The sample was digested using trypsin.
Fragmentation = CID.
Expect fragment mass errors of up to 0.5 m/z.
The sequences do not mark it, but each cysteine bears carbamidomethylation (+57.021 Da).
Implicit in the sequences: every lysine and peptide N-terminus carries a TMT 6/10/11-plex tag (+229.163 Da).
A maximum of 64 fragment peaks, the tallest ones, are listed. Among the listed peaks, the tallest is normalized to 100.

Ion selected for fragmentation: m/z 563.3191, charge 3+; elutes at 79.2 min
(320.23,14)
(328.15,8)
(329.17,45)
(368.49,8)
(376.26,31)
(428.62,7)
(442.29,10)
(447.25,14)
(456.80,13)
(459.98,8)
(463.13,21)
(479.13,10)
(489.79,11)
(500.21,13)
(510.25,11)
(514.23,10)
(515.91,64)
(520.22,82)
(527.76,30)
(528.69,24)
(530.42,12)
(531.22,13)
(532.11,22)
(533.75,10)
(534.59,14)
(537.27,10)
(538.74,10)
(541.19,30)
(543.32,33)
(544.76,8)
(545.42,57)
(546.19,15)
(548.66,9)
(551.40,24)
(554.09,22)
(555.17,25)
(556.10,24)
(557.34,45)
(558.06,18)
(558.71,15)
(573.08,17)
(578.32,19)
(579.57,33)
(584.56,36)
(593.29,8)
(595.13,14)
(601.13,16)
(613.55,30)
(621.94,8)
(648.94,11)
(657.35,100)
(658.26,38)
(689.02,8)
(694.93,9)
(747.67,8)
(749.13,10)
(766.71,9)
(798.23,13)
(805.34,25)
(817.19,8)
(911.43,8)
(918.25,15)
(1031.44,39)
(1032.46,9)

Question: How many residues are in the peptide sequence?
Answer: Residue count: 11.

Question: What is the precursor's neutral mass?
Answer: That works out to 1686.935 Da: (m/z − 1.00728) × 3.

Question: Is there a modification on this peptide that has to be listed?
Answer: No, there is none to report.

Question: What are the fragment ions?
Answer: y1 = 376.26; y2 = 463.13; y3 = 520.22; y4 = 657.35; y4++ = 329.17; y6++ = 442.29; y7++ = 515.91; b3 = 543.32; b5 = 805.34; b6++ = 459.98; b7 = 1031.44; b8++ = 584.56; b9++ = 613.55; y9-H2O++ = 621.94; precursor-H2O+++ = 557.34; b7 iso1 = 1032.46

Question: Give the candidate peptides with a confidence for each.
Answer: TPDDFLLHGSK
Reliability: firm, 99%

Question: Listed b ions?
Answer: b3, b5, b6, b7, b8 and b9.

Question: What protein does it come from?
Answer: G protein-regulated inducer of neurite outgrowth 3 (Gprin3, Q8BWS5), residues 94 to 104.

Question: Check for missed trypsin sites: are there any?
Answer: No, none.